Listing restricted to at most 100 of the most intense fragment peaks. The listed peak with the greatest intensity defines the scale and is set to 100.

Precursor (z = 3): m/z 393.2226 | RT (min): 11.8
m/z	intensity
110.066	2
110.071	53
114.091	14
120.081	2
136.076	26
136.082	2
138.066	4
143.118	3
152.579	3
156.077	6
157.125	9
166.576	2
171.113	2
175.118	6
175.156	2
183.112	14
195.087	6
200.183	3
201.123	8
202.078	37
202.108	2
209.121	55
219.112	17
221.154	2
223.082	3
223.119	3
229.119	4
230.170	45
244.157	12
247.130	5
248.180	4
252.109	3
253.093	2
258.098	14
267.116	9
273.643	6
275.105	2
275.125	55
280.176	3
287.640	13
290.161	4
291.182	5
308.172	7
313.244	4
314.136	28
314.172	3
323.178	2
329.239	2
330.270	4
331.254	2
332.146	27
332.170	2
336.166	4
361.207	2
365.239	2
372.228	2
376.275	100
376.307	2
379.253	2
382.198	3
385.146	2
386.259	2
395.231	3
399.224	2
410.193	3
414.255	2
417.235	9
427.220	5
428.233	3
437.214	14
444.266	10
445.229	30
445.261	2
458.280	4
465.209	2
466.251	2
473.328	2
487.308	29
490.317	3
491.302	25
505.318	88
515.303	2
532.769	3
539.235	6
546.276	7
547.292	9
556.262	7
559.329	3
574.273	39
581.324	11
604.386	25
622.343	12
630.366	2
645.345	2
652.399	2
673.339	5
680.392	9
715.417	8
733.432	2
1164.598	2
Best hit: HHGIEVEK(tmt)
Reliability: 99%
Formula: C49[13C]4H85N14[15N]O15; Precursor error: +0.5 ppm; Matched intensity: 61%; Precursor neutral mass: 1176.646 Da; Order not shown by the fragments: none
Fragment ions:
y_1 376.275
y_2 505.318
b_2 275.125
Imm-H 110.071
whole tag 230.170
b_5 574.273
b_4 445.229
y_2-H2O 487.308
b_3-H2O 314.136
b_3 332.146
y_3 604.386
int. HGIE 437.214
b_5++ 287.640
y_2-H2O++ 244.157
a_4 417.235
int. EV-CO 201.123
y_4-H2O 715.417
int. HGI 308.172
b_5-H2O 556.262
a_5 546.276
int. HG 195.087
b_6 673.339
b_4-H2O 427.220
a_2 247.130
b_2++ 138.066
int. EV 229.119
int. GI-CO 143.118
b_4++ 223.119
y_4 733.432
b_3++ 166.576
int. GI 171.113
a_6 645.345
int. GIEV 399.224

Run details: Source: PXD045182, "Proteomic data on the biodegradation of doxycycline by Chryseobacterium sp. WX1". The sample is from Chryseobacterium sp. P567. Recorded for this sample: strain: WX1; material: cells; time: 24 h; medium: doxycycline degradation medium. The digesting enzyme was trypsin. For these measurements the instrument was Orbitrap Exploris 480 and fragmentation was done by HCD.